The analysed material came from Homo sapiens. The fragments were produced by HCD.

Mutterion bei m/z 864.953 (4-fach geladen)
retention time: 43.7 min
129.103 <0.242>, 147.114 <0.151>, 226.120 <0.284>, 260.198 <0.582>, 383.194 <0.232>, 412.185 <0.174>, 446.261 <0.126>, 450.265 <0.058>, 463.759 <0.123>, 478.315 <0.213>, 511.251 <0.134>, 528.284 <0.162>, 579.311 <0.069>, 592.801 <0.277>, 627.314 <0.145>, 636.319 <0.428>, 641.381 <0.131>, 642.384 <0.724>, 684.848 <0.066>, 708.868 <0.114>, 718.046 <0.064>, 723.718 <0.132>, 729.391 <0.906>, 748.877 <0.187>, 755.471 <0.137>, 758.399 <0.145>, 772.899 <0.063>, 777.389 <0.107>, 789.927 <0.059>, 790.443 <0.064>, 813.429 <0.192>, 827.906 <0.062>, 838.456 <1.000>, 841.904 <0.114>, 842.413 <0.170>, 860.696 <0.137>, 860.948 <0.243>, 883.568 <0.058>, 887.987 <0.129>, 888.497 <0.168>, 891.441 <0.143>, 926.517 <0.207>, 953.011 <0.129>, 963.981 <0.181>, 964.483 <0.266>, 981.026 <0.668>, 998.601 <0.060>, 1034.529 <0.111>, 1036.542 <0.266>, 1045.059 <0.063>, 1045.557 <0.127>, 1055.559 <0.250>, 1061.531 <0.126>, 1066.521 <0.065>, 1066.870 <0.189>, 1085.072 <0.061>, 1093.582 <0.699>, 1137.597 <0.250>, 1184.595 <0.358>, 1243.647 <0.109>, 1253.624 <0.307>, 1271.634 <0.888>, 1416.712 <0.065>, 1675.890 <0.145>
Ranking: {"KVLHYGDLEESPQGEVPHDSLQDKLPVADIK": "firm"}
Formula: C153H242N40O51
Intensity explained: 84%
Bond coverage: 20 of 30
Source protein: Engulfment and cell motility protein 1 (ELMO1, Q92556)
Location: 584-614
Neutral mass: 3455.783 Da
Fragment assignments:
129.103 <0.242> y1-H2O, 147.114 <0.151> y1, 226.120 <0.284> PQ internal, 260.198 <0.582> y2, 383.194 <0.232> GEVP internal, 412.185 <0.174> PQGE internal, 446.261 <0.126> y4, 450.265 <0.058> ?, 463.759 <0.123> b8++, 478.315 <0.213> b4, 511.251 <0.134> PQGEV internal, 528.284 <0.162> b9++, 579.311 <0.069> ?, 592.801 <0.277> b10++, 627.314 <0.145> b11-H2O++, 636.319 <0.428> b11++, 641.381 <0.131> b5, 642.384 <0.724> y6, 684.848 <0.066> b12++, 708.868 <0.114> ?, 718.046 <0.064> ?, 723.718 <0.132> ?, 729.391 <0.906> y20+++, 748.877 <0.187> b13++, 755.471 <0.137> y7, 758.399 <0.145> y21+++, 772.899 <0.063> ?, 777.389 <0.107> b14++, 789.927 <0.059> y14++, 790.443 <0.064> ?, 813.429 <0.192> b7, 827.906 <0.062> ?, 838.456 <1.000> y15++, 841.904 <0.114> b15++, 842.413 <0.170> b15++ isotope, 860.696 <0.137> parent-NH3++++, 860.948 <0.243> parent-NH3++++ isotope, 883.568 <0.058> y8, 887.987 <0.129> y16++, 888.497 <0.168> ?, 891.441 <0.143> b16++, 926.517 <0.207> b8, 953.011 <0.129> ?, 963.981 <0.181> ?, 964.483 <0.266> ?, 981.026 <0.668> y18++, 998.601 <0.060> y9, 1034.529 <0.111> ?, 1036.542 <0.266> y19-NH3++, 1045.059 <0.063> y19++, 1045.557 <0.127> y19++ isotope, 1055.559 <0.250> b9, 1061.531 <0.126> ?, 1066.521 <0.065> b29+++, 1066.870 <0.189> ?, 1085.072 <0.061> y20-NH3++, 1093.582 <0.699> y20++, 1137.597 <0.250> ?, 1184.595 <0.358> b10, 1243.647 <0.109> ?, 1253.624 <0.307> b11-H2O, 1271.634 <0.888> b11, 1416.712 <0.065> ?, 1675.890 <0.145> y15